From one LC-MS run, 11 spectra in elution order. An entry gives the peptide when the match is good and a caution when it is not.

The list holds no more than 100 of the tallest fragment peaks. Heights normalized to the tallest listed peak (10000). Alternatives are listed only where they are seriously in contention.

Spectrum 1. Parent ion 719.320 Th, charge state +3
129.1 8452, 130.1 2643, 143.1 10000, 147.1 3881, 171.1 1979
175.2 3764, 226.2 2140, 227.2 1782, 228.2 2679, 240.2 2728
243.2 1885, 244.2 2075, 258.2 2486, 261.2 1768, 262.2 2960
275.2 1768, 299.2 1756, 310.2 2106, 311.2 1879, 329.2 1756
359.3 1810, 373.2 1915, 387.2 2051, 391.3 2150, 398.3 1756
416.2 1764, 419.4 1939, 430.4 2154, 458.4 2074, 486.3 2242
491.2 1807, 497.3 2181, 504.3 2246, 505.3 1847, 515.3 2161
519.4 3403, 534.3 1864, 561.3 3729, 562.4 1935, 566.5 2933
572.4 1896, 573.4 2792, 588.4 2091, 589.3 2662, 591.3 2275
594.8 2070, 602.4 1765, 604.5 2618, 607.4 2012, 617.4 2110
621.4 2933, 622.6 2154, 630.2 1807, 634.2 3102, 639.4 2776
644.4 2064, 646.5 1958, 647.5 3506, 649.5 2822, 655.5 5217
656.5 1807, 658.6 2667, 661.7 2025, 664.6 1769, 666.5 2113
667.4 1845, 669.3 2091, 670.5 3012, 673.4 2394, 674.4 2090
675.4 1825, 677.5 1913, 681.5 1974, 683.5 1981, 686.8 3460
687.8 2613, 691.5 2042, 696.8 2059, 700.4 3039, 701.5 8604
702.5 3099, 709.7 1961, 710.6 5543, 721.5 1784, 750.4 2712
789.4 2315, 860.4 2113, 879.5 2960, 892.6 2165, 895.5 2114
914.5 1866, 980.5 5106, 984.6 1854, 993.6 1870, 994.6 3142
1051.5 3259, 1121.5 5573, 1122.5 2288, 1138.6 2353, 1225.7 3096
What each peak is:
129.1 → y1-H2O
143.1 → a1
147.1 → y1
171.1 → b1
228.2 → b2
275.2 → y2
329.2 → b3
419.4 → y4
430.4 → b4
534.3 → y5
621.4 → y6
639.4 → b13++
750.4 → y7
789.4 → b7
860.4 → b8
879.5 → y8
914.5 → y18++
980.5 → y9
993.6 → y20++
1051.5 → y10
1138.6 → y11
1225.7 → y12
Rank 1: [Carbamidomethyl]-IGTTEDDAASSATEESDSGKK
Confidence: 0.90
Bond coverage: 17 of 20; Observed mass: 2154.938 Da

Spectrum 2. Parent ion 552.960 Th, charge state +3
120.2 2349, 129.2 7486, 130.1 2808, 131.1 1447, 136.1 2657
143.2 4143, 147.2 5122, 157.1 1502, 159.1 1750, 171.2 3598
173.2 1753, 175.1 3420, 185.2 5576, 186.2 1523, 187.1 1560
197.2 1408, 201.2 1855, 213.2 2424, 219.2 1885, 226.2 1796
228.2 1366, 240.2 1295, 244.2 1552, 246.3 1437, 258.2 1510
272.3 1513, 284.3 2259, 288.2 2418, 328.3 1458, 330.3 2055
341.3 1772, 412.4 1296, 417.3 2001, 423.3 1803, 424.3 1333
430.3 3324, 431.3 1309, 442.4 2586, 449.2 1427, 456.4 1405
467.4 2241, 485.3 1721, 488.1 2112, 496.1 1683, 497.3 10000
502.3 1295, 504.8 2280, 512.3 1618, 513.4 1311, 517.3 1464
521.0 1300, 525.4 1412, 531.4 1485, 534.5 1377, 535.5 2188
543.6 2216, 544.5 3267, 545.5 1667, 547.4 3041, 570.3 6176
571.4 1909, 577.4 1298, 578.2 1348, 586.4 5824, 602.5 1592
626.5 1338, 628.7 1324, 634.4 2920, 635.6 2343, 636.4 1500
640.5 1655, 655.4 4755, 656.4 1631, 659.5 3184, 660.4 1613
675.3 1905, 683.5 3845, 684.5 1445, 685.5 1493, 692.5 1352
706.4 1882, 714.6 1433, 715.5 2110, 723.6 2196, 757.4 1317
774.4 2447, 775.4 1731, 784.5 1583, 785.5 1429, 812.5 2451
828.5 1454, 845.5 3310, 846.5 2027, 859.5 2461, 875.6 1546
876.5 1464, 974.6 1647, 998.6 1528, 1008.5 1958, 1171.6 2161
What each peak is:
157.1 → y1-H2O
175.1 → y1
288.2 → y2
417.3 → y3
423.3 → y7++
442.4 → b3 or b7++
544.5 → y9++
547.4 → precursor-H2O+++
570.3 → b4
571.4 → b4 13C
655.4 → a5
659.5 → y5
660.4 → y5 13C
683.5 → b5
684.5 → b5 13C
685.5 → b11++
774.4 → y6
812.5 → b6
845.5 → y7
846.5 → y7 13C
974.6 → y8
998.6 → b8
Rank 1: [Carbamidomethyl]-RLDQLEADNKELR
Confidence: 0.65
Other candidates: RLD[Carbamidomethyl]QLEADNKELR [0.05]
Localization is not certain.
Observed mass: 1655.858 Da

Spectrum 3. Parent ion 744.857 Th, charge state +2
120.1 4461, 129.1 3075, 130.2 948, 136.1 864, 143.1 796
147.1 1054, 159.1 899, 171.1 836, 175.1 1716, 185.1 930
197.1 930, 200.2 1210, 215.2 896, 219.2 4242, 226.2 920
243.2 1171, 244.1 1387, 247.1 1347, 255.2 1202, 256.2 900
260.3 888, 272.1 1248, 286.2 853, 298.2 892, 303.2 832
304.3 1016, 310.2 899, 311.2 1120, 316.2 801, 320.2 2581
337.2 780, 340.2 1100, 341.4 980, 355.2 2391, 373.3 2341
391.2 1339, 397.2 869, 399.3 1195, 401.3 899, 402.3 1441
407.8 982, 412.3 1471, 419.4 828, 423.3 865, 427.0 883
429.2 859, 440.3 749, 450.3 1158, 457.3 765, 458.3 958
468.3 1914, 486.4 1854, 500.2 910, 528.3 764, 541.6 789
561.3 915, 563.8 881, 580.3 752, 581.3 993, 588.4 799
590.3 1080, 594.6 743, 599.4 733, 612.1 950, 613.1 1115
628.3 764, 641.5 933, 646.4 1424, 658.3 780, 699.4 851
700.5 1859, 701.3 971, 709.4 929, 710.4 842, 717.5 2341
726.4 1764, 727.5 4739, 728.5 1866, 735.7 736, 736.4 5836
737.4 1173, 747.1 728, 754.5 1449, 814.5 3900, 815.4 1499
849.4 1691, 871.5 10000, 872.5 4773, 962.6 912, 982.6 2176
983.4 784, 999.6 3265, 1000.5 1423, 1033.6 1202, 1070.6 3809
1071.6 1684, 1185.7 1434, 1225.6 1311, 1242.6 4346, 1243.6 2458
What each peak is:
120.1 → immonium F
175.1 → y1
219.2 → a2
247.1 → b2
286.2 → b3-H2O or y2-NH3
303.2 → y2
304.3 → b3
391.2 → a4
401.3 → b4-H2O
402.3 → y3
407.8 → y6++
588.4 → y4
658.3 → b7-NH3
699.4 → y5-H2O
717.5 → y5
754.5 → b8-H2O
814.5 → y6
815.4 → y6 13C
871.5 → y7
872.5 → y7 13C
999.6 → y8
1000.5 → y8 13C
1070.6 → y9
1071.6 → y9 13C
1185.7 → y10
1225.6 → y11-NH3
1242.6 → y11
1243.6 → y11 13C
Rank 1: VFGDAQGPEE[Carbamidomethyl]VQR
Confidence: 0.65
Other candidates: VFGDAQGPE[Carbamidomethyl]EVQR [0.10]
Localization is not certain.
Observed mass: 1487.699 Da

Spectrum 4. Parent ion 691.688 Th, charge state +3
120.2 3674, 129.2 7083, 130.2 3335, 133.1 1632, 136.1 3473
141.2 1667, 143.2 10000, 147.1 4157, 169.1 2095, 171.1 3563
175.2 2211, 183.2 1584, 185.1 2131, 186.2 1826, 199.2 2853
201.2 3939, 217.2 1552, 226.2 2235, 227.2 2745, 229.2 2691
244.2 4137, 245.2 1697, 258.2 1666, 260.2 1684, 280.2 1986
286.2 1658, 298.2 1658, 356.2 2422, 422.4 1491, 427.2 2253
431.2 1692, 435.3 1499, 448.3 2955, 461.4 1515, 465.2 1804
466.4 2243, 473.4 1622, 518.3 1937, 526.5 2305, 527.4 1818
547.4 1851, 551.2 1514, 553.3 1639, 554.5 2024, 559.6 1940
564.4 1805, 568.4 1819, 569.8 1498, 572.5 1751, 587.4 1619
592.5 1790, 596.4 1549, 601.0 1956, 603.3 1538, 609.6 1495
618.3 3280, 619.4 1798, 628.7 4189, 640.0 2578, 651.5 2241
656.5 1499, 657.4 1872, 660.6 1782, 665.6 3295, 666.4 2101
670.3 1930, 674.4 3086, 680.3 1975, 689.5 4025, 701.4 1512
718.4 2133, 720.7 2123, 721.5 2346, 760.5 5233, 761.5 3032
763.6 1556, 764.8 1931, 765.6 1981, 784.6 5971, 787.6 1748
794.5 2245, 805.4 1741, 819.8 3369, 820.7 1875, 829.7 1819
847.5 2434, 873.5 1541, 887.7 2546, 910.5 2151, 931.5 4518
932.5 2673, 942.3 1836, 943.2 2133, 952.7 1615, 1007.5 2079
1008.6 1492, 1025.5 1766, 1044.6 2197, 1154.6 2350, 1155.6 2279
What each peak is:
129.2 → y1-H2O
136.1 → immonium Y
141.2 → a2
147.1 → y1
169.1 → b2
260.2 → y2
280.2 → b3-H2O
298.2 → b3
435.3 → b4
448.3 → y4
547.4 → y5
568.4 → y11++
618.3 → y6
689.5 → y7
760.5 → y8
761.5 → y8 13C
763.6 → b14++
805.4 → b7-H2O
819.8 → y15++
873.5 → y9
952.7 → y17++
Rank 1: APEHPKYNDM[Oxidation]IAAAVTSLK via the M+1 peak
Confidence: 0.99
Bond coverage: 12 of 18; Observed mass: 2072.042 Da (M+1 peak)

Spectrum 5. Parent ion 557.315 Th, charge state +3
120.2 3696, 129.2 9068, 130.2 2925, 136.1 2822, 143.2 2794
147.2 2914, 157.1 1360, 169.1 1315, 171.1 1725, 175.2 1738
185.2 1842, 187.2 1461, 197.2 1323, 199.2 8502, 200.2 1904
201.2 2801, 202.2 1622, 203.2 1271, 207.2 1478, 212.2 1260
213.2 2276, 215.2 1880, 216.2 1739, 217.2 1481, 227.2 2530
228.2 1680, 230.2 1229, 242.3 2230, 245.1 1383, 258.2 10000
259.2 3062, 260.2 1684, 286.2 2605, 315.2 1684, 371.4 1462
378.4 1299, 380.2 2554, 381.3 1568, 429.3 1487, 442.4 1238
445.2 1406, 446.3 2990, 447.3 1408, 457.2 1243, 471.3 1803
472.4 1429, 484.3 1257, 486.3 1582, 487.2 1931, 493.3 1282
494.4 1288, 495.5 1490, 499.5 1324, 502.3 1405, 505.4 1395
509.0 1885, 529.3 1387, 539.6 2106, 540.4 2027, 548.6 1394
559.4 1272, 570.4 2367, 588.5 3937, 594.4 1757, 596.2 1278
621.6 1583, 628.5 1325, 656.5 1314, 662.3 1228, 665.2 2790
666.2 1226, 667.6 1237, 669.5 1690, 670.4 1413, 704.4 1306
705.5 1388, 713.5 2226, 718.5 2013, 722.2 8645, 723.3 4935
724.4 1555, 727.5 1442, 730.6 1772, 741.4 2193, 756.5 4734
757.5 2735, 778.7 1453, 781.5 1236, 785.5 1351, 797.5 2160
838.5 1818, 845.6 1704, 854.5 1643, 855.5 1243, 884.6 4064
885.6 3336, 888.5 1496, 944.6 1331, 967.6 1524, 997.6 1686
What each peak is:
129.2 → y1-H2O
147.2 → y1
199.2 → a2
201.2 → y2-NH3
227.2 → b2
315.2 → y3
457.2 → b8++
471.3 → y4
499.5 → y9++
570.4 → y5
621.6 → y11++
665.2 → y12++
669.5 → y6
722.2 → y13++
756.5 → y7
757.5 → y7 13C
778.7 → y14++
785.5 → b7
884.6 → y8
997.6 → y9
Rank 1: LINSDEIQSVVRPAK via the M+1 peak
Confidence: 0.99
Bond coverage: 12 of 14; Observed mass: 1668.923 Da (M+1 peak)

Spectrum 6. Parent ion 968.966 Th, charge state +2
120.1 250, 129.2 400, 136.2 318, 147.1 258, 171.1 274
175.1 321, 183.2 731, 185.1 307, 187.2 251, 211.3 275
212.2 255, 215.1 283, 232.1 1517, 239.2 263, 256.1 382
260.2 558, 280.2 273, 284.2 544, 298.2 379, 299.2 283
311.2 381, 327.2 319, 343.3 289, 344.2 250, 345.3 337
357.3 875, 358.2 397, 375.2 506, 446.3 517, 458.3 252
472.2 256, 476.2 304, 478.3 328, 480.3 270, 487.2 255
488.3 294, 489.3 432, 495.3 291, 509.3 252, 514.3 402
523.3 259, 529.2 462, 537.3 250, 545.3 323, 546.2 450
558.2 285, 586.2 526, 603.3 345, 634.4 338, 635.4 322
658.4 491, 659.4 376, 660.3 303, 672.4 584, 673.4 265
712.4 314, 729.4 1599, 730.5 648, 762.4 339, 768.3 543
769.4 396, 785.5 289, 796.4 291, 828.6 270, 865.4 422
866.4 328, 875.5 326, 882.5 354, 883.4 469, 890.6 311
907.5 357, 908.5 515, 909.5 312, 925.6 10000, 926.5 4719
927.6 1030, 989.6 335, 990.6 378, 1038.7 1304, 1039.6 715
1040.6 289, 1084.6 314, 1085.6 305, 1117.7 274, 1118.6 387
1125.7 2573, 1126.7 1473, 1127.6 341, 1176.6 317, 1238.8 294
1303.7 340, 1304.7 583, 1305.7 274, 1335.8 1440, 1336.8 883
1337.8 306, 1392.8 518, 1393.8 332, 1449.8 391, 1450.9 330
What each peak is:
129.2 → y1-H2O
136.2 → immonium Y
147.1 → y1
256.1 → b2
260.2 → y2
343.3 → b3
357.3 → y3
458.3 → y4
478.3 → a4
488.3 → b4-H2O
545.3 → y5
634.4 → b5
989.6 → y9
1117.7 → y10
1176.6 → b9
1303.7 → y11
Rank 1: [Carbamidomethyl]-TPSYQWQDITDSTPLK
Confidence: 0.40
Observed mass: 1935.917 Da

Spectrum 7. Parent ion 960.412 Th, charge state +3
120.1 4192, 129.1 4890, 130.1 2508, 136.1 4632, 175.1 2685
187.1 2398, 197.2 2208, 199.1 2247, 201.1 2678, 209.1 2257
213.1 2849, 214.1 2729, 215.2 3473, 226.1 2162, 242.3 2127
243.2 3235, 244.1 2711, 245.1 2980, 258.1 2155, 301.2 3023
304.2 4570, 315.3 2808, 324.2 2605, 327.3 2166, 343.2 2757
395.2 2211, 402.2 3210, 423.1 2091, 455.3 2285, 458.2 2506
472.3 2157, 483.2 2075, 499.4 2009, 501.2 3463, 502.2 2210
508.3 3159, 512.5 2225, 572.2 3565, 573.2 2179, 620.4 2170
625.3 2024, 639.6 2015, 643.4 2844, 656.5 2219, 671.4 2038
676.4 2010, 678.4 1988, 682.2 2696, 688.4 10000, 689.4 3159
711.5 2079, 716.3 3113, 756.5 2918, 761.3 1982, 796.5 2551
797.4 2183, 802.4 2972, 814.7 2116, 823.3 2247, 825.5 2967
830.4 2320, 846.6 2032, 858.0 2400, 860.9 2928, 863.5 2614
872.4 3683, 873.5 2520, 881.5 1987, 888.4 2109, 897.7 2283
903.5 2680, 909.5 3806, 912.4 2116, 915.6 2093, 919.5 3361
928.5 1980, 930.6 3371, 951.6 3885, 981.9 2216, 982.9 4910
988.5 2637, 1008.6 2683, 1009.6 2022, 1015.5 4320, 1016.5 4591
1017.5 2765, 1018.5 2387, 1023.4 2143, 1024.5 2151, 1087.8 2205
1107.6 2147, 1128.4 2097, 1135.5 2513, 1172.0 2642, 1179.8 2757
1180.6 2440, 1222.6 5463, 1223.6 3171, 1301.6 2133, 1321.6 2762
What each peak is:
120.1 → immonium F
136.1 → immonium Y
175.1 → y1
209.1 → b2
304.2 → y2
324.2 → b3
395.2 → b4
455.3 → b10++
512.5 → b11++
671.4 → y6-NH3
682.2 → b7
688.4 → y6
689.4 → y6 13C
796.5 → b9
814.7 → y13++
825.5 → y7
909.5 → b10
928.5 → y15++
988.5 → y8
1023.4 → b11
1135.5 → y9
1222.6 → y10
1223.6 → y10 13C
Rank 1: HADADGDGGLNLDEYISFYHPGDDER via the M+1 peak
Confidence: 0.99
Bond coverage: 15 of 25; Observed mass: 2878.214 Da (M+1 peak)

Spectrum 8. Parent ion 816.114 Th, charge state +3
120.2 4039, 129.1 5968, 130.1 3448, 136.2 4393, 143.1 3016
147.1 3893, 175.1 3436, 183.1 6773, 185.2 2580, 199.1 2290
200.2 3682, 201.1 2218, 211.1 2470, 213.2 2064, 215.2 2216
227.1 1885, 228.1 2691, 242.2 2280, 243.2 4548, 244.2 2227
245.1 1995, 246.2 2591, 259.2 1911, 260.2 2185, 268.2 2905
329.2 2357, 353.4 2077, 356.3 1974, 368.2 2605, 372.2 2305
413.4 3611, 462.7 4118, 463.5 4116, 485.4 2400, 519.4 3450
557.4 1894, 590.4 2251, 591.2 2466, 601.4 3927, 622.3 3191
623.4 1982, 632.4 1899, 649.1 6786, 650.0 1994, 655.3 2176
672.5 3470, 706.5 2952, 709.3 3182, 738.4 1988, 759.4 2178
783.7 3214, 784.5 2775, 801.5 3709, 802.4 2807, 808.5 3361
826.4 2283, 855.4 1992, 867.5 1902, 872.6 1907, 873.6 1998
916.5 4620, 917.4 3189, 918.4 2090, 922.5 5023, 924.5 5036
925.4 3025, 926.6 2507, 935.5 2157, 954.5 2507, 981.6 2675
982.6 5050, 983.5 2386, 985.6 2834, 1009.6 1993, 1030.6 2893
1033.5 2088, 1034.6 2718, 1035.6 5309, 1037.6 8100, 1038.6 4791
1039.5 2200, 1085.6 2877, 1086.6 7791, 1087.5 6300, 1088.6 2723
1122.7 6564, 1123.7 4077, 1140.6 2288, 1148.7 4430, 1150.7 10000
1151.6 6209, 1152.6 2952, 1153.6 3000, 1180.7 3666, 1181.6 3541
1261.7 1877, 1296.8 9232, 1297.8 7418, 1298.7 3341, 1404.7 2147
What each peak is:
143.1 → a1
175.1 → y1
243.2 → b4++
329.2 → b3
356.3 → b6++
413.4 → b7++
462.7 → b8++
485.4 → b4
519.4 → b9++
601.4 → y5
649.1 → y12++
655.3 → y6-NH3
672.5 → y6
709.3 → b13++
801.5 → y7
916.5 → y8
917.4 → y8 13C
924.5 → b8
925.4 → b8 13C
981.6 → y18++
1009.6 → a9
1037.6 → b9
1038.6 → b9 13C
1086.6 → y10
1087.5 → y10 13C
1150.7 → b10
1151.6 → b10 13C
1296.8 → y12
1297.8 → y12 13C
Rank 1: [Carbamidomethyl]-ITGRPENVLIPIGIDEAPSLER
Confidence: 0.60
Observed mass: 2445.320 Da

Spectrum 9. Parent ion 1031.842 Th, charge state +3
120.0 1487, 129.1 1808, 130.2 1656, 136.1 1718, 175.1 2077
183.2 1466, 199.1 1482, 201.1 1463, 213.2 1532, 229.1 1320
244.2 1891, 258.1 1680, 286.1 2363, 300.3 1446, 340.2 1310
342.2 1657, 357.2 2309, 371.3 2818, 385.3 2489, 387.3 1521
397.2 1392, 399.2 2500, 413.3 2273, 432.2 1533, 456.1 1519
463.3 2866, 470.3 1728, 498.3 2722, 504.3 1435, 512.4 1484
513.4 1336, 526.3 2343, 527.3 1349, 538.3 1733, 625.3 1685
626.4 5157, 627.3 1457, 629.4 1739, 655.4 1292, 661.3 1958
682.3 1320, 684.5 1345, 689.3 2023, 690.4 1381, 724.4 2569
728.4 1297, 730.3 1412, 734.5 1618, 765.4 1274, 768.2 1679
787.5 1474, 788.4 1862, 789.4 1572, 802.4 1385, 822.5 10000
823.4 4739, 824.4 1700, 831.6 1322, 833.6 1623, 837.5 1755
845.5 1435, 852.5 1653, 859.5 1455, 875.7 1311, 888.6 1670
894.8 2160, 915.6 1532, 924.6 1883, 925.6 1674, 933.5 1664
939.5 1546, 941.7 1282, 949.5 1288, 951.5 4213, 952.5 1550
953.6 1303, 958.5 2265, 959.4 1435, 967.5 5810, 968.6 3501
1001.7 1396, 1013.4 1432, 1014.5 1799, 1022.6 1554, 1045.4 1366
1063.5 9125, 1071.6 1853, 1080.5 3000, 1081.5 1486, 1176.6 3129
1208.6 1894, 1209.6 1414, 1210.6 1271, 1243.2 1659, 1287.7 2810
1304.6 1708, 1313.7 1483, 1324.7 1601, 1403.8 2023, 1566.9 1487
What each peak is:
136.1 → immonium Y
175.1 → y1
244.2 → y2-H2O
342.2 → b3
385.3 → a4
413.3 → b4
463.3 → y4
526.3 → b5
626.4 → y5
627.3 → y5 13C
822.5 → y7
823.4 → y7 13C
933.5 → y8-H2O
951.5 → y8
952.5 → y8 13C
958.5 → b9
959.4 → b9 13C
1063.5 → y9-NH3
1071.6 → b10 or b19++
1080.5 → y9
1081.5 → y9 13C
1208.6 → y10
1209.6 → y10 13C
1313.7 → b12
Rank 1: LLDALVGM[Oxidation]ELLEVQQTDQEEPVYSNSR via the M+1 peak
Confidence: 0.98
Bond coverage: 12 of 26; Observed mass: 3092.504 Da (M+1 peak)

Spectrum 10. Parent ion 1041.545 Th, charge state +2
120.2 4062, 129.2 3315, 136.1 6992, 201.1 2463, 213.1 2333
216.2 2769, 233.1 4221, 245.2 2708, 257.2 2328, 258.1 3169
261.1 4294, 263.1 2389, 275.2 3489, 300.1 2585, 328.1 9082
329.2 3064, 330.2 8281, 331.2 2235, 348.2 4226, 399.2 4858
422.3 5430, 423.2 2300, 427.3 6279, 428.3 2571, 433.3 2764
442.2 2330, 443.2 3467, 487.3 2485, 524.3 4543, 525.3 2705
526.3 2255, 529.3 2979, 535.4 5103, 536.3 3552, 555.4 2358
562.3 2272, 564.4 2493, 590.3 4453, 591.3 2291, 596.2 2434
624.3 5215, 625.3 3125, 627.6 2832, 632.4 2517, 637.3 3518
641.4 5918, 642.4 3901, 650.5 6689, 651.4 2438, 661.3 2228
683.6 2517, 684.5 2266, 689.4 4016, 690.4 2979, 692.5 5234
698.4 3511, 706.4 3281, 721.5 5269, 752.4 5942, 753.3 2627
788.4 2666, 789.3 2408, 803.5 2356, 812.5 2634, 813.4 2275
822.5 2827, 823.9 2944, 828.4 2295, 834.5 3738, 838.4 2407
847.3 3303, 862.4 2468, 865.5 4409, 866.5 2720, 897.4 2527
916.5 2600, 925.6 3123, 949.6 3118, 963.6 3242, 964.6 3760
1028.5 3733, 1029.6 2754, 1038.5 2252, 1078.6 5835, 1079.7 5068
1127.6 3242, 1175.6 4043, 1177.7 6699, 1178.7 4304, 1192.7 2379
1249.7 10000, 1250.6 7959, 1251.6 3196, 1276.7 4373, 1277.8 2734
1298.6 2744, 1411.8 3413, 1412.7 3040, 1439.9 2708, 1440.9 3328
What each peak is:
129.2 → y1-H2O
136.1 → immonium Y
216.2 → b2
524.3 → y4
624.3 → b6-H2O
637.3 → y5
788.4 → b7-NH3
949.6 → y8
1078.6 → y9
1079.7 → y9 13C
1177.7 → y10
1178.7 → y10 13C
1276.7 → y11
1277.8 → y11 13C
1439.9 → y12
Rank 1: SQPDDVYVVEAQILYLTK via the M+1 peak
Confidence: 0.90
Bond coverage: 8 of 17; Observed mass: 2081.075 Da (M+1 peak)

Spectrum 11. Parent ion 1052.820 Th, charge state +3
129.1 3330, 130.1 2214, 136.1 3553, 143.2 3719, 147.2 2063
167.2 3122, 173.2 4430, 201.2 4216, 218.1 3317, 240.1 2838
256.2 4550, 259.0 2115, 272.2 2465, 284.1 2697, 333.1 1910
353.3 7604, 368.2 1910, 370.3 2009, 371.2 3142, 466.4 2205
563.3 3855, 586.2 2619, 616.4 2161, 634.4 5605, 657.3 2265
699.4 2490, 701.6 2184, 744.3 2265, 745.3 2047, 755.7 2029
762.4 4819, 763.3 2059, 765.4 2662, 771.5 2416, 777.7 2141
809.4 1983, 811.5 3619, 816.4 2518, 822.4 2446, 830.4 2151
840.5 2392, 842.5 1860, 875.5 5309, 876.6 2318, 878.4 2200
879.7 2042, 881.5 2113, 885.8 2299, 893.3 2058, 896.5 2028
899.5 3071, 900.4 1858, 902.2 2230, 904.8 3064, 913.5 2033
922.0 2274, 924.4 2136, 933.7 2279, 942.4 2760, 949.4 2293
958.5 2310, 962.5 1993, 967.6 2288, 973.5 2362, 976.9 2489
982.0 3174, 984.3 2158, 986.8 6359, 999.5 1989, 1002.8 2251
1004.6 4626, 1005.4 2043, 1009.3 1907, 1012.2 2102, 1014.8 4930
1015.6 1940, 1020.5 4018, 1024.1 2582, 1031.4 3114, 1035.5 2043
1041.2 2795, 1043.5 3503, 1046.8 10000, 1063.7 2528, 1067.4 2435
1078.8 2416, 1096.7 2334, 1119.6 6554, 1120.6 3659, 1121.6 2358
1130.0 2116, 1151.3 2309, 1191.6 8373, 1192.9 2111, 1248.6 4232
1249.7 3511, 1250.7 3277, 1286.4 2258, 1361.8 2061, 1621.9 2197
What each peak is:
129.1 → y1-H2O
136.1 → immonium Y
147.2 → y1
167.2 → y3++
173.2 → a2
201.2 → b2
218.1 → y2
333.1 → y3
563.3 → y5
586.2 → b5
634.4 → y6
699.4 → b6
744.3 → y7-H2O
762.4 → y7
763.3 → y7 13C
875.5 → y8
876.6 → y8 13C
881.5 → b8-H2O
899.5 → b8
900.4 → b8 13C
999.5 → y17++
1004.6 → y9
1005.4 → y9 13C
1046.8 → precursor-H2O+++
1063.7 → y18++
1119.6 → y10
1120.6 → y10 13C
1248.6 → y11
1249.7 → y11 13C
1361.8 → y12
Rank 1: SLEQQLAEMKQSYEELEDELQATEDAK via the M+1 peak
Confidence: 0.85
Other candidates: SLEQQLAEMKQ[Deamidated]SYEELEDELQATEDAK [0.10]
Deamidation and a 13C precursor both add about 1 Da.
Bond coverage: 17 of 26; Observed mass: 3155.438 Da (M+1 peak)

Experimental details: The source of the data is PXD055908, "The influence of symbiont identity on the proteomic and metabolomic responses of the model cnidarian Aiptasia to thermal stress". This one is from Exaiptasia diaphana. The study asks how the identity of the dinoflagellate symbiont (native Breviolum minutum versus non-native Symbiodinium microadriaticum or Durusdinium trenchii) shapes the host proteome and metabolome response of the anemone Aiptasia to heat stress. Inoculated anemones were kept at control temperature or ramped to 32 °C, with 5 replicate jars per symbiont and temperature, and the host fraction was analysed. Experimental condition: material: host tissue fraction (symbionts removed). Protein cleavage by trypsin. These are HCD spectra acquired on Orbitrap Fusion Lumos. Fragment masses are of low resolution, good to about 0.5 m/z.